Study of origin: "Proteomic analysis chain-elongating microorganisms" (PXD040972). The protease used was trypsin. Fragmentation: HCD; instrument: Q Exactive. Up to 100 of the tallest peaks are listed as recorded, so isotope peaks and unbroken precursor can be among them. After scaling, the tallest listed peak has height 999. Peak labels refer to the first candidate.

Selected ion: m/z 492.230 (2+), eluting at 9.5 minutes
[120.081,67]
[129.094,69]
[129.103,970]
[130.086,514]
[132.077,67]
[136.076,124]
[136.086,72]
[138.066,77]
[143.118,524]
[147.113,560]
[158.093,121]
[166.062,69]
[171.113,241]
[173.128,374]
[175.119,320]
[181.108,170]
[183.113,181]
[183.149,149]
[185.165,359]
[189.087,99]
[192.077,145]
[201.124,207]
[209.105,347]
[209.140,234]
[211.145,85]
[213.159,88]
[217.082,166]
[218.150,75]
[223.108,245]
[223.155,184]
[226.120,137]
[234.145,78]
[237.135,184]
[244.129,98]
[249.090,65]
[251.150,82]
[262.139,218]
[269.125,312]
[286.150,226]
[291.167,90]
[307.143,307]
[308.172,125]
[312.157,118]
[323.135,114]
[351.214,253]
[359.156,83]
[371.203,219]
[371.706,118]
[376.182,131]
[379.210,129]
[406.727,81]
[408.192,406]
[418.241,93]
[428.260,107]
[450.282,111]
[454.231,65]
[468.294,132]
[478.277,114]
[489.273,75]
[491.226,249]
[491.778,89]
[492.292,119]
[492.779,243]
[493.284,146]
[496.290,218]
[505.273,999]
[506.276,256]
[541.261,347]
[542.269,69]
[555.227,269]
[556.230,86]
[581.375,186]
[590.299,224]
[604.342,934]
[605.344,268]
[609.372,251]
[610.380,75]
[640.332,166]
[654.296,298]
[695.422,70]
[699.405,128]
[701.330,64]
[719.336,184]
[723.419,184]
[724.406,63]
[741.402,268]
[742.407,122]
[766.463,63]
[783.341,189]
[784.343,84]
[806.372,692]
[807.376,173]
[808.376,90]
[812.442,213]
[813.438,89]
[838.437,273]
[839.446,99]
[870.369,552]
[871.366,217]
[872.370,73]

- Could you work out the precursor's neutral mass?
  First m/z − 1.00728, then × 2: 982.445 Da.

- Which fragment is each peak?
  129.103 y1-H2O
130.086 y1-NH3
147.113 y1
173.128 a2
183.113 b2-H2O
201.124 b2
307.143 y2
312.157 b3-H2O
408.192 y3
491.226 y4-CH4SO
555.227 y4
556.230 y4 iso1
590.299 y5-CH4SO
654.296 y5
719.336 y6-CH4SO
783.341 y6
784.343 y6 iso1
806.372 y7-CH4SO
807.376 y7-CH4SO iso1
808.376 y7-CH4SO iso2
870.369 y7
871.366 y7 iso1
872.370 y7 iso2

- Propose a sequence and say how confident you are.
  ISEVM(+15.99)TC(+57.02)K (confident, 99%)

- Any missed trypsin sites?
  The peptide contains none.

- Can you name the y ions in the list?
  y1, y2, y3, y4, y5, y6 and y7.

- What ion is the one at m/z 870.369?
  m/z: 870.369 | Ion: y7 | Description: the last 7 residues (SEVMTCK), charge 1+

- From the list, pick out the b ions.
  b2.